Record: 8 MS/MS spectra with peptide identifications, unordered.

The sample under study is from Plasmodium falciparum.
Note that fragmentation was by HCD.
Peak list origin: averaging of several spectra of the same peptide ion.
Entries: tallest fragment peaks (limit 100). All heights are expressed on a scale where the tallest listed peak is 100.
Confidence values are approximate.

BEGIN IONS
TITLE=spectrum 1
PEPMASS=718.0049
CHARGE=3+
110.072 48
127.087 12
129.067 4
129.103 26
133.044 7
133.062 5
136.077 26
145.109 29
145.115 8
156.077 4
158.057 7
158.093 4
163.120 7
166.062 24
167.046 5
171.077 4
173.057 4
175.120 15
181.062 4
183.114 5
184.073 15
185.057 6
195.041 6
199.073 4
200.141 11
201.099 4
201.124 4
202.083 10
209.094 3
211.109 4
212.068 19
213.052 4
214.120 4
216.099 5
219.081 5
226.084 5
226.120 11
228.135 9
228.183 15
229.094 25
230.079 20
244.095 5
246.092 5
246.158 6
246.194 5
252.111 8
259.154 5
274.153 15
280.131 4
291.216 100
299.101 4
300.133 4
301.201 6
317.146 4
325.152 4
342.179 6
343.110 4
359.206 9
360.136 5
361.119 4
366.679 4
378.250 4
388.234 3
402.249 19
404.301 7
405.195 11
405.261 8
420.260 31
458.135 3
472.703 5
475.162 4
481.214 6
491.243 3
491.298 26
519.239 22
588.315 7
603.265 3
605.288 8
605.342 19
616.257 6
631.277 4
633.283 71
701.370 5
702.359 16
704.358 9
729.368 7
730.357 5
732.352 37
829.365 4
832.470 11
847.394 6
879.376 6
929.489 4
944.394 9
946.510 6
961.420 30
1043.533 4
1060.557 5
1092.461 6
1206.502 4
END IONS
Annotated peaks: 145.109 -> whole tag | 200.141 -> internal NI-CO | 201.099 -> internal NN-CO | 202.083 -> internal ND-CO | 214.120 -> internal NV | 228.135 -> internal NI | 229.094 -> internal NN | 230.079 -> internal ND | 246.092 -> internal MN | 274.153 -> b1 | 291.216 -> y1 | 300.133 -> internal NNA | 342.179 -> internal NNI | 360.136 -> internal MNN | 361.119 -> internal NDM | 402.249 -> y2-H2O | 405.195 -> b2 | 420.260 -> y2 | 475.162 -> internal NDMN | 491.243 -> a3 | 491.298 -> y3 | 519.239 -> b3 | 588.315 -> y4-NH3 | 605.288 -> a4 | 605.342 -> y4 | 616.257 -> b4-NH3 | 633.283 -> b4 | 701.370 -> y5-H2O | 702.359 -> y5-NH3 | 704.358 -> a5 | 732.352 -> b5 | 829.365 -> b6-NH3 | 832.470 -> y6 | 929.489 -> y7-NH3 | 944.394 -> b7-NH3 | 946.510 -> y7 | 961.420 -> b7 | 1043.533 -> y8-NH3 | 1060.557 -> y8 | 1092.461 -> b8 | 1206.502 -> b9
Assignment: (+144.10)-EMNNVNDMNNINNAEK(+144.10)
Match probability: 99%
Matched intensity: 58%
Order not shown by the fragments: N6-D7, I11-N12

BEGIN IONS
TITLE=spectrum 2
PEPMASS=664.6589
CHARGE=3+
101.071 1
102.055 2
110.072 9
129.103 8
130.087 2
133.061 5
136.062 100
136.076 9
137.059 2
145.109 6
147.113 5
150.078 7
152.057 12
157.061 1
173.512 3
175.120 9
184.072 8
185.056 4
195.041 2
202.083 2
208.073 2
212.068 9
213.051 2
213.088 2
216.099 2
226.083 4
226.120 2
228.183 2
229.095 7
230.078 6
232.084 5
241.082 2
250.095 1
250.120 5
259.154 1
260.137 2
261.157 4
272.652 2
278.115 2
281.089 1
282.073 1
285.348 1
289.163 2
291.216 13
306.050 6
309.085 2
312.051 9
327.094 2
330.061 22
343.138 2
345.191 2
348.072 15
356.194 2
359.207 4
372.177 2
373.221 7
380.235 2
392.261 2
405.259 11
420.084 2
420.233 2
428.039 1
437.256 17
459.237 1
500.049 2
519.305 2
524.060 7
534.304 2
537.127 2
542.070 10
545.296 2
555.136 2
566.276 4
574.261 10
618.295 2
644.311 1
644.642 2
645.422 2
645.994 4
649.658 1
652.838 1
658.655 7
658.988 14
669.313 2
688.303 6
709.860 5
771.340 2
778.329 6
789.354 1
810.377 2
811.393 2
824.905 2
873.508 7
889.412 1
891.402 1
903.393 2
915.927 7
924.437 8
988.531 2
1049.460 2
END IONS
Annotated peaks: 102.055 -> imm(E) | 145.109 -> whole tag | 175.120 -> y1 | 345.191 -> b2 | 356.194 -> y3-NH3 | 373.221 -> y3 | 380.235 -> y5++ | 437.256 -> y6++ | 459.237 -> b3 | 545.296 -> y8++ | 574.261 -> b4 | 645.422 -> y4 | 652.838 -> y10++ | 658.655 -> prec-H2O+++ | 658.988 -> prec-NH3+++ | 688.303 -> b5 | 709.860 -> y11++ | 771.340 -> b6-H2O | 789.354 -> b6 | 810.377 -> b12++ | 873.508 -> y6 | 903.393 -> b7 | 988.531 -> y7
Assignment: (+144.10)-AENDNTNTDNNK(+144.10)PTR
Match probability: 99%
Matched intensity: 21%
Order not shown by the fragments: A1-E2, P13-T14

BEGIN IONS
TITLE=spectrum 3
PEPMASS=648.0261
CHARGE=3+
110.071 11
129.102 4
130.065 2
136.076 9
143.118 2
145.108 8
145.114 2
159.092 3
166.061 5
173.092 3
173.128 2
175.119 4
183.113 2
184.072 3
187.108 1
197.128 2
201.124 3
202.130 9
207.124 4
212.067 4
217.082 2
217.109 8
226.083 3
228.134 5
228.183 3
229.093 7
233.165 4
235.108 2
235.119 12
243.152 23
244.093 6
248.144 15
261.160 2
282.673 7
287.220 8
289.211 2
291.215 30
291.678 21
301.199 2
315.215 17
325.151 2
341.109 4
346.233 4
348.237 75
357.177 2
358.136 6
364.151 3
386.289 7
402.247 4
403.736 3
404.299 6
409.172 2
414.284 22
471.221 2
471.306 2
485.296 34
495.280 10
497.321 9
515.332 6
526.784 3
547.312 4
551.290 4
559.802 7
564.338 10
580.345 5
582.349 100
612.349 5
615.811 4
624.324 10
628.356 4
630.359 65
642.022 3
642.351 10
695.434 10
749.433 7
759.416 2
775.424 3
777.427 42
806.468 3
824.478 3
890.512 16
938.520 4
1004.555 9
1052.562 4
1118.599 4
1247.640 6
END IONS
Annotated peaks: 110.071 -> imm(H) | 145.108 -> whole tag | 173.128 -> internal VT-CO | 183.113 -> internal VT-H2O | 201.124 -> internal VT | 202.130 -> b1 | 207.124 -> internal PH-CO | 217.082 -> internal TD | 226.083 -> internal NE-H2O | 228.134 -> internal LN | 229.093 -> internal NN | 233.165 -> internal FL-CO | 235.119 -> internal PH | 243.152 -> y3++ | 244.093 -> internal NE | 261.160 -> internal FL | 287.220 -> a2 | 291.215 -> y1 | 291.678 -> y4++ | 315.215 -> b2 | 348.237 -> y2 | 357.177 -> internal NEL | 358.136 -> internal NNE | 364.151 -> internal TDF | 386.289 -> a3 | 403.736 -> y6-H2O++ | 414.284 -> b3 | 471.221 -> internal LNNE | 485.296 -> y3 | 497.321 -> b4-H2O | 515.332 -> b4 | 526.784 -> y8++ | 564.338 -> y4-H2O | 582.349 -> y4 | 612.349 -> b5-H2O | 630.359 -> b5 | 642.022 -> prec-H2O+++ | 642.351 -> prec-NH3+++ | 695.434 -> y5 | 749.433 -> a6 | 759.416 -> b6-H2O | 777.427 -> b6 | 806.468 -> y6-H2O | 824.478 -> y6 | 890.512 -> b7 | 938.520 -> y7 | 1004.555 -> b8 | 1052.562 -> y8 | 1118.599 -> b9 | 1247.640 -> b10
Assignment: (+144.10)-GIVTDFLNNELPHGK(+144.10)
Match probability: 99%
Matched intensity: 81%
Order not shown by the fragments: none

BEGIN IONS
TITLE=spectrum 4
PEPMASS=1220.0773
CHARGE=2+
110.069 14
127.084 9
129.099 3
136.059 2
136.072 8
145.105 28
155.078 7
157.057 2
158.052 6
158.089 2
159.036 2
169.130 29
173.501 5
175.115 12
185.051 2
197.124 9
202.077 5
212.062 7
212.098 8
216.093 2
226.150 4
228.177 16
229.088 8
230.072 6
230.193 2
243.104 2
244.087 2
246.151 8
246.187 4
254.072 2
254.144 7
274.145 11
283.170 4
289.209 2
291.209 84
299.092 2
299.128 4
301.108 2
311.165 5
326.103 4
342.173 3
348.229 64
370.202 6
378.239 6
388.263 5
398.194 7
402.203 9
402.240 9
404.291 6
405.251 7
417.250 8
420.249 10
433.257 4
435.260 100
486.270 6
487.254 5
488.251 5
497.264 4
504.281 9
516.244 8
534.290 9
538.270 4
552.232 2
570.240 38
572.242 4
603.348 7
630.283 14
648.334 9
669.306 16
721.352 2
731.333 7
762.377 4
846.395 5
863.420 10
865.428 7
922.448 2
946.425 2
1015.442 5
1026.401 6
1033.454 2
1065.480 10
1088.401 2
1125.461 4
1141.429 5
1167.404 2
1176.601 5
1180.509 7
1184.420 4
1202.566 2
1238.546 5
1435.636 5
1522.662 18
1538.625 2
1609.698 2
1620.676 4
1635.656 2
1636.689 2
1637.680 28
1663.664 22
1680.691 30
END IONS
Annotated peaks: 145.105 -> whole tag | 246.151 -> a1 | 274.145 -> b1 | 291.209 -> y1 | 402.203 -> b2 | 402.240 -> y2-H2O | 420.249 -> y2 | 488.251 -> a3 | 516.244 -> b3 | 534.290 -> y3 | 630.283 -> b4 | 648.334 -> y4 | 731.333 -> b5 | 762.377 -> y5 | 846.395 -> y6-NH3 | 863.420 -> y6 | 946.425 -> b7 | 1015.442 -> b8-H2O | 1033.454 -> b8 | 1065.480 -> y8 | 1180.509 -> y9
Assignment: (+144.10)-EQNNTTNSLIDSDTNNNEK(+144.10)
Match probability: 99%
Matched intensity: 27%
Order not shown by the fragments: T6-N7, S12-D13

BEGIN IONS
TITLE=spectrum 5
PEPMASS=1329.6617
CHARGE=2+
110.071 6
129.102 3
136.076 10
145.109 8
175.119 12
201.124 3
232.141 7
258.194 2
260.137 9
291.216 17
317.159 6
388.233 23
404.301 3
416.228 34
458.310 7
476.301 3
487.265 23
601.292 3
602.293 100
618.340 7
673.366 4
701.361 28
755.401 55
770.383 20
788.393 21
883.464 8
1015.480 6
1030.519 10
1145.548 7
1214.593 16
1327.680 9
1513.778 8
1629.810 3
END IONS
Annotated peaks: 110.071 -> imm(H) | 145.109 -> whole tag | 175.119 -> y1 | 201.124 -> internal SI | 232.141 -> y2 | 260.137 -> b1 | 317.159 -> b2 | 388.233 -> a3 | 416.228 -> b3 | 458.310 -> y4 | 487.265 -> b4 | 602.293 -> b5 | 618.340 -> y5 | 673.366 -> a6 | 701.361 -> b6 | 755.401 -> y6 | 770.383 -> b7-H2O | 788.393 -> b7 | 883.464 -> b8-H2O | 1030.519 -> b9 | 1145.548 -> b10 | 1214.593 -> y11 | 1327.680 -> y12 | 1513.778 -> y14
Assignment: (+144.10)-DGVADVSIEDSVISLSGDHC(+57.02)IIGR
Match probability: 99%
Matched intensity: 90%
Order not shown by the fragments: I8-E9, S11-V12, S14-D18

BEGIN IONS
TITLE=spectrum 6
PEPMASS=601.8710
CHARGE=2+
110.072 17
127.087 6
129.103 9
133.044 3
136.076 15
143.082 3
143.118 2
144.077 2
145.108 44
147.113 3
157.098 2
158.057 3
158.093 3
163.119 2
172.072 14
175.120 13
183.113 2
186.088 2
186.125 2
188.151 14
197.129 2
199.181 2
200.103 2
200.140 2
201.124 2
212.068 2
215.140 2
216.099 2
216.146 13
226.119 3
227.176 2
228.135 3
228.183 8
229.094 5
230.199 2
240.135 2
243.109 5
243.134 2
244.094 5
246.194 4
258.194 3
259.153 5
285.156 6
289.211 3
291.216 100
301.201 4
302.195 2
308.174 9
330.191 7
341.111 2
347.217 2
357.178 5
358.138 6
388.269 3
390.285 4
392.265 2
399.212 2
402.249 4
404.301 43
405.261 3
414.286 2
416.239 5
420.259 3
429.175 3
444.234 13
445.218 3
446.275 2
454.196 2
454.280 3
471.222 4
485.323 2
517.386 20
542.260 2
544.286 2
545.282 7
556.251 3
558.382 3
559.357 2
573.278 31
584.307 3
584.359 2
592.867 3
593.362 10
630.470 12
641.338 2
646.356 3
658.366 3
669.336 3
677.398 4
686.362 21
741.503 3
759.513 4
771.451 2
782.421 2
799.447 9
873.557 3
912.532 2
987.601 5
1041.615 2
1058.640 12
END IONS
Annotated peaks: 145.108 -> whole tag | 188.151 -> a1 | 199.181 -> internal LL-CO | 215.140 -> internal EL-CO | 216.099 -> internal NE-CO | 216.146 -> b1 | 227.176 -> internal LL | 229.094 -> internal NN | 243.134 -> internal EL | 244.094 -> internal NE | 291.216 -> y1 | 302.195 -> a2 | 330.191 -> b2 | 357.178 -> internal NEL | 358.138 -> internal NNE | 404.301 -> y2 | 416.239 -> a3 | 444.234 -> b3 | 471.222 -> internal NNEL | 517.386 -> y3 | 545.282 -> a4 | 556.251 -> b4-NH3 | 573.278 -> b4 | 592.867 -> prec-H2O++ | 593.362 -> prec-NH3++ | 630.470 -> y4 | 658.366 -> a5 | 669.336 -> b5-NH3 | 686.362 -> b5 | 741.503 -> y5-H2O | 759.513 -> y5 | 771.451 -> a6 | 782.421 -> b6-NH3 | 799.447 -> b6 | 873.557 -> y6 | 912.532 -> b7 | 987.601 -> y7
Assignment: (+144.10)-ANNELLLK(+144.10)
Match probability: 99%
Matched intensity: 63%
Order not shown by the fragments: none

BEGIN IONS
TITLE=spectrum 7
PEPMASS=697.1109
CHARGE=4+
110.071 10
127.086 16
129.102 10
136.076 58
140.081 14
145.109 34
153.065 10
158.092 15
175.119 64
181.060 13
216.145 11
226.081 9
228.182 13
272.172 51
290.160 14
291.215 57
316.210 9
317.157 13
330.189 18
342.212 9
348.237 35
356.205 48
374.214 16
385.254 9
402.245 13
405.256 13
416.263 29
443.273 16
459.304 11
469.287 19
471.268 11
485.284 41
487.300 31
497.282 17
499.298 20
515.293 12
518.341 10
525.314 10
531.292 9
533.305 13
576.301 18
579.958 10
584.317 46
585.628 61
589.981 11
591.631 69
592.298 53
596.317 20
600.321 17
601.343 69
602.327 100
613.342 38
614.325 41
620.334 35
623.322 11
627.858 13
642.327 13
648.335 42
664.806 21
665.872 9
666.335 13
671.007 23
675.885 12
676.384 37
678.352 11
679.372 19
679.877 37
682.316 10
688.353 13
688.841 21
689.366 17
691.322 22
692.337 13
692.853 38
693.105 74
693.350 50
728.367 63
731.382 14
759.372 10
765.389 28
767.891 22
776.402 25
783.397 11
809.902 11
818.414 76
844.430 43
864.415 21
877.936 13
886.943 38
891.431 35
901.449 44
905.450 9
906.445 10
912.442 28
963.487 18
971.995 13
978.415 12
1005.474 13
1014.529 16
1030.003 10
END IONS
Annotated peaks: 110.071 -> imm(H) | 136.076 -> imm(Y) | 145.109 -> whole tag | 158.092 -> y1-NH3 | 175.119 -> y1 | 216.145 -> b1 | 272.172 -> y2 | 356.205 -> b3-H2O | 374.214 -> b3 | 385.254 -> y3 | 459.304 -> a4 | 469.287 -> b4-H2O | 487.300 -> b4 | 499.298 -> y4 | 584.317 -> b5-NH3 | 591.631 -> y13+++ | 596.317 -> y5-NH3 | 601.343 -> b5 | 613.342 -> y5 | 648.335 -> y15+++ | 692.853 -> prec-NH3++++ | 693.105 -> prec-NH3++++ isotope | 693.350 -> prec-NH3++++ 2nd isotope | 759.372 -> y6-NH3 | 767.891 -> y11++ | 776.402 -> y6 | 809.902 -> y12-NH3++ | 818.414 -> y12++ | 877.936 -> y13-H2O++ | 886.943 -> y13++ | 905.450 -> y7 | 906.445 -> y7 isotope | 963.487 -> y15-NH3++ | 971.995 -> y15++
Assignment: (+144.10)-AGTLNQNGIHTNK(+144.10)ENEYNNIPR
Match probability: 99%
Matched intensity: 43%
Order not shown by the fragments: G2-T3, Q6-N7, G8-I9, N12-N15

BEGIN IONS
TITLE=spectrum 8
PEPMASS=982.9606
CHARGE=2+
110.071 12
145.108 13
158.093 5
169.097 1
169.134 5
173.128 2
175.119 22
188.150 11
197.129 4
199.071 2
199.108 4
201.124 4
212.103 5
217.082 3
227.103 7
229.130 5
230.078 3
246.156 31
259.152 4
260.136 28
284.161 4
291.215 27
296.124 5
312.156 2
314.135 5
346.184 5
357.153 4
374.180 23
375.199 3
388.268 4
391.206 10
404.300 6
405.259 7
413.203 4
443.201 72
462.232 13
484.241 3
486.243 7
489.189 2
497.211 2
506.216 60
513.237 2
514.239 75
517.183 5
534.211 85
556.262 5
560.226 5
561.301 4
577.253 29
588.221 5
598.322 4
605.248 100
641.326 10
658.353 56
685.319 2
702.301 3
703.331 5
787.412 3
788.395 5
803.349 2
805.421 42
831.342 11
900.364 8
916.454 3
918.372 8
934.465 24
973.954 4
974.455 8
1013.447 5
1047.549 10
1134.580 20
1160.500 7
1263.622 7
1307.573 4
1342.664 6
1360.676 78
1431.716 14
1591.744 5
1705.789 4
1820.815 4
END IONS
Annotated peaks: 145.108 -> whole tag | 158.093 -> y1-NH3 | 169.097 -> internal AP | 169.134 -> internal PV-CO | 173.128 -> internal SI-CO | 175.119 -> y1 | 197.129 -> internal PV | 199.071 -> internal ES-H2O | 199.108 -> internal PE-CO | 201.124 -> internal SI | 217.082 -> internal ES | 227.103 -> internal PE | 229.130 -> y2-NH3 | 246.156 -> y2 | 260.136 -> b1 | 284.161 -> internal PVS | 296.124 -> internal PES-H2O | 314.135 -> internal PES | 346.184 -> a2 | 357.153 -> b2-NH3 | 374.180 -> b2 | 375.199 -> y3 | 413.203 -> internal PVSE | 462.232 -> y4 | 484.241 -> internal PVSEA | 506.216 -> a3 | 517.183 -> b3-NH3 | 534.211 -> b3 | 556.262 -> internal PESIE | 561.301 -> y5 | 577.253 -> a4 | 588.221 -> b4-NH3 | 605.248 -> b4 | 641.326 -> y6-NH3 | 658.353 -> y6 | 702.301 -> b5 | 703.331 -> internal PESIEF | 787.412 -> y7-H2O | 788.395 -> y7-NH3 | 803.349 -> a6 | 805.421 -> y7 | 831.342 -> b6 | 900.364 -> b7-H2O | 916.454 -> y8-H2O | 918.372 -> b7 | 934.465 -> y8 | 973.954 -> prec-H2O++ | 974.455 -> prec-NH3++ | 1013.447 -> b8-H2O | 1047.549 -> y9 | 1134.580 -> y10 | 1160.500 -> b9 | 1263.622 -> y11 | 1307.573 -> b10 | 1342.664 -> y12-H2O | 1360.676 -> y12 | 1431.716 -> y13 | 1591.744 -> y14 | 1705.789 -> y15
Assignment: (+144.10)-DNC(+57.02)APESIEFPVSEAR
Match probability: 99%
Matched intensity: 76%
Order not shown by the fragments: none